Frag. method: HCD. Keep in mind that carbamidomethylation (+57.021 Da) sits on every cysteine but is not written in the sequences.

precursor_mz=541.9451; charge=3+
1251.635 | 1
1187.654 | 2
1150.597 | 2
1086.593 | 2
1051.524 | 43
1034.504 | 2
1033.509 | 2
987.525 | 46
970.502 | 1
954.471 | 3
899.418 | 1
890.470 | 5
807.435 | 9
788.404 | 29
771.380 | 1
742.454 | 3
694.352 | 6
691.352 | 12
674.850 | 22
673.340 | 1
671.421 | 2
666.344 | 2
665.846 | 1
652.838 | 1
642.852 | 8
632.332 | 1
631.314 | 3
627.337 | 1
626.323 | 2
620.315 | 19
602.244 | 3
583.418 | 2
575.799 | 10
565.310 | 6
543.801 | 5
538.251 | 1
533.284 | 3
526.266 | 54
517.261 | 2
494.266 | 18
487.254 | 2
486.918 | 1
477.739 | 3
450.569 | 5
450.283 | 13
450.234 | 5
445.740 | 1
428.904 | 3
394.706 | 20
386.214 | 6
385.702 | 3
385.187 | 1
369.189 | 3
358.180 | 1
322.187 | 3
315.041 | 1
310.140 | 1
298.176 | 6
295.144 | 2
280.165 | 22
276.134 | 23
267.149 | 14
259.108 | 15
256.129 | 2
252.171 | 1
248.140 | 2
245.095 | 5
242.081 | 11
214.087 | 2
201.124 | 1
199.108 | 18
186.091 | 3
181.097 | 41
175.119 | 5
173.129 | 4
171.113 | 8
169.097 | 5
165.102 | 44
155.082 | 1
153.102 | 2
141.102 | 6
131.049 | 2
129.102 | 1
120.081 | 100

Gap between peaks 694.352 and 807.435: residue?
Difference 113.083, in line with leucine or isoleucine (L/I) (residue mass 113.084).

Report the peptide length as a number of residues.
13 amino acid residues.

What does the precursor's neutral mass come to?
Using (m/z − 1.00728) × 3, the mass is 1622.813 Da.

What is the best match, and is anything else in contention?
{"FQPTVPM(ox)LEDKFR": "very strong, 99%"}

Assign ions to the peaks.
F immonium = 120.081 | int(PT-CO) = 171.113 | int(TV-CO) = 173.129 | y(1) = 175.119 | int(PT-H2O) = 181.097 | int(PT) = 199.108 | int(TV) = 201.124 | int(PM(ox)) = 245.095 | a(2) = 248.140 | b(2)-NH3 = 259.108 | b(2) = 276.134 | int(PTV-H2O) = 280.165 | int(PTV) = 298.176 | y(2) = 322.187 | int(PM(ox)L) = 358.180 | y(7)-CH4SO(2+) = 445.740 | y(11)(3+) = 450.234 | y(3) = 450.283 | y(11)(3+)+i = 450.569 | y(7)(2+) = 477.739 | y(8)-CH4SO(2+) = 494.266 | y(8)-H2O(2+) = 517.261 | y(8)(2+) = 526.266 | y(9)-CH4SO(2+) = 543.801 | y(4) = 565.310 | y(9)(2+) = 575.799 | y(10)(2+) = 626.323 | y(11)-CH4SO(2+) = 642.852 | y(11)-H2O(2+) = 665.846 | y(11)-H2O(2+)+i = 666.344 | y(11)(2+) = 674.850 | y(5) = 694.352 | y(6) = 807.435 | y(7)-CH4SO = 890.470 | y(7) = 954.471 | y(8)-CH4SO = 987.525 | y(8)-H2O = 1033.509 | y(8)-NH3 = 1034.504 | y(8) = 1051.524 | y(9)-CH4SO = 1086.593 | y(9) = 1150.597 | y(10) = 1251.635